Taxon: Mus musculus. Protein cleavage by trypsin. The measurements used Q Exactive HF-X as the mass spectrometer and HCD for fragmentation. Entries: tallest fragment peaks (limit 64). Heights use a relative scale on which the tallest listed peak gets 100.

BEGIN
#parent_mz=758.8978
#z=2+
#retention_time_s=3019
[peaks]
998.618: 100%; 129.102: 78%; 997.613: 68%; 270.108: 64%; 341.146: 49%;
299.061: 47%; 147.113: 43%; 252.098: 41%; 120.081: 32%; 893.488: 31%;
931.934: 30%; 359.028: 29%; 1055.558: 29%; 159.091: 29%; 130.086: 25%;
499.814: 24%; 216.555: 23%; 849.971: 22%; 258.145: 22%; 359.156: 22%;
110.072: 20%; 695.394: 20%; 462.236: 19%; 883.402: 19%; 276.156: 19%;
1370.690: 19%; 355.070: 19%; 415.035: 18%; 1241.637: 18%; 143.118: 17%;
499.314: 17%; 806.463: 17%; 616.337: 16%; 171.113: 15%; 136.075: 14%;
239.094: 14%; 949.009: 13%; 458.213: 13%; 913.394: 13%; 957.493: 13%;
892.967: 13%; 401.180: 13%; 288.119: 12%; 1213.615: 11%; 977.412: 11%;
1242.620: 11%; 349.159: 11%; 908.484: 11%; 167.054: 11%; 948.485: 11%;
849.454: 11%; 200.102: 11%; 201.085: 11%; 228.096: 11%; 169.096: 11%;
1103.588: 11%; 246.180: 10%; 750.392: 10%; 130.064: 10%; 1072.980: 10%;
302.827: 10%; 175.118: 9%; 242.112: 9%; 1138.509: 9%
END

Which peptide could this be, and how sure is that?
AVDQPRQLFWEK
Confidence: secure, 99%

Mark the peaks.
mz,ion
120.08,immonium F
129.10,y1-H2O
130.09,y1-NH3
143.12,a2
147.11,y1
159.09,immonium W
171.11,b2
258.15,a3
276.16,y2
341.15,internal DQP
462.24,y3
616.34,y9²⁺
750.39,parent-NH3²⁺
908.48,b8
1055.56,b9
1103.59,y8
1241.64,b10
1370.69,b11